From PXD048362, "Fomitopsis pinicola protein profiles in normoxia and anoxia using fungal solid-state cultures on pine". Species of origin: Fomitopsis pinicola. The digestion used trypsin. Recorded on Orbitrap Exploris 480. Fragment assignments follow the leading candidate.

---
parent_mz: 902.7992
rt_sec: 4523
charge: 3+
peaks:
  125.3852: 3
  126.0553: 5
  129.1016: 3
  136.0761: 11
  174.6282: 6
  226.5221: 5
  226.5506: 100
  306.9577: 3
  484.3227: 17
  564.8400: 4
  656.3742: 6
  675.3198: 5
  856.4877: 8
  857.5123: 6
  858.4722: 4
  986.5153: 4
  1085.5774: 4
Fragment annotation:
y4+ 484.3227
y6+ +GD 656.3742
y8+ +TV 856.4877
b9+ 986.5153
b10+ +V 1085.5774
imm. Y 136.0761
Top hit: IDADKTTIQVYEETSGVTVGDPVLR, very likely, 90%
Modifications: none
Calculated monoisotopic mass: 2705.3760 Da
Precursor mass error: -0.1 ppm
Explained intensity: 25%
Bond coverage: 5 of 24
Precursor neutral mass: 2705.376 Da
Order not shown by the fragments: I1-Q9, Y11-V17, T18-V19, G20-D21, P22-R25